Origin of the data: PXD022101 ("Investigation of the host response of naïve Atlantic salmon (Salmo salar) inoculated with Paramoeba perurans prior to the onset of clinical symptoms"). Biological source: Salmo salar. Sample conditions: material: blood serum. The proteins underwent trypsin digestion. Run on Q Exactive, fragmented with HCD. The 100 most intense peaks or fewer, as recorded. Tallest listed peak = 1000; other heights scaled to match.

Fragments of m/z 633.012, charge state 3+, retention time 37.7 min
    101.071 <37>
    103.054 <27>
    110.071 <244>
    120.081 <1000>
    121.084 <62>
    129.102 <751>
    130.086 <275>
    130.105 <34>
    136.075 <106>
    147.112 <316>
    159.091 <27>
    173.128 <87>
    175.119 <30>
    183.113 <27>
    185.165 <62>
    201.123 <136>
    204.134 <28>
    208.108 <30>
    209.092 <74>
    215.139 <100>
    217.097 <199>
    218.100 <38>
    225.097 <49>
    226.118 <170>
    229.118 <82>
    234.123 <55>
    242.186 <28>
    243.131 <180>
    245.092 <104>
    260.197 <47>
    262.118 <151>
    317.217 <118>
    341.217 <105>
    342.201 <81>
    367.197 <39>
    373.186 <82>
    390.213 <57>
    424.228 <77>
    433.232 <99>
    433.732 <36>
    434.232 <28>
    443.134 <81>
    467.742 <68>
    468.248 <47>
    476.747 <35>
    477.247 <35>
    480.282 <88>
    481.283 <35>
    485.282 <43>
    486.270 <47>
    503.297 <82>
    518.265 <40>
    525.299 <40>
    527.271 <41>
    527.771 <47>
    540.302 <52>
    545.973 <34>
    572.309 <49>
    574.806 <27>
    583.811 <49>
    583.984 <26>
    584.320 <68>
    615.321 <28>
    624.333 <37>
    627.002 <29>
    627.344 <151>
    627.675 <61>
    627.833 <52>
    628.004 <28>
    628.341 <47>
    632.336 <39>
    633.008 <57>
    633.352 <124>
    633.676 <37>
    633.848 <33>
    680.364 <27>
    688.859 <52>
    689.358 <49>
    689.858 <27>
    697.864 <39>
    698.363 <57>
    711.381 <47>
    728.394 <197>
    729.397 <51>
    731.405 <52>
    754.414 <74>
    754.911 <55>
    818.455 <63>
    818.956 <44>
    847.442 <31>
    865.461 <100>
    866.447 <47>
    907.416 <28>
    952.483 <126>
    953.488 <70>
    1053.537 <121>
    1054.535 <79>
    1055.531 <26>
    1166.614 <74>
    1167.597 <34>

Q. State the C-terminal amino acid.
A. Lysine, K.

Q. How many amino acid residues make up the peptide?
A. 16 residues.

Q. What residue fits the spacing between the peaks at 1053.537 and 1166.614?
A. The observed gap, 113.077, agrees with the residue mass of leucine or isoleucine (L/I), 113.084.

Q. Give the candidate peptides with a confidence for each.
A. FNKLEVLTSHTFYGLK 0.99

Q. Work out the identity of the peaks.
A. y1+ (147.112), y2+ (260.197), y3+ (317.217), y4+ (480.282), y5+ (627.344), y6+ (728.394), y7+ (865.461), y7++ (433.232), y8+ (952.483), y8++ (476.747), y9+ (1053.537), y9++ (527.271), y10+ (1166.614), y10++ (583.811), y12++ (697.864), y13++ (754.414), y14++ (818.455), y14+++ (545.973), y15+++ (583.984), b2+ (262.118), b3+ (390.213), b4+ (503.297), b6+ (731.405), y1-H2O+ (129.102), y1-NH3+ (130.086), y2-H2O+ (242.186), y6-NH3+ (711.381), y7-H2O+ (847.442), y7-H2O++ (424.228), y8-H2O++ (467.742), y9-H2O++ (518.265), y10-H2O++ (574.806), y11-H2O++ (624.333), y12-H2O++ (688.859), b2-NH3+ (245.092), b3-NH3+ (373.186), b4-H2O+ (485.282), b4-NH3+ (486.270), b5-NH3+ (615.321), a2+ (234.123), precursor-H2O+++ (627.002), precursor+++ (633.008), internal EV-CO (201.123), internal LT (215.139), internal SH (225.097), internal EV (229.118), internal LE (243.131), internal LEV (342.201), immonium H (110.071), immonium F (120.081), immonium Y (136.075), immonium F iso1 (121.084), y1-H2O+ iso1 (130.105), y7++ iso1 (433.732), y7++ iso2 (434.232), y8++ iso1 (477.247), y4+ iso1 (481.283), y9++ iso1 (527.771), y12-H2O++ iso1 (689.358), y12-H2O++ iso2 (689.858), y12++ iso1 (698.363), y6+ iso1 (729.397), y13++ iso1 (754.911), y14++ iso1 (818.956), y8+ iso1 (953.488), y9+ iso1 (1054.535), y9+ iso2 (1055.531)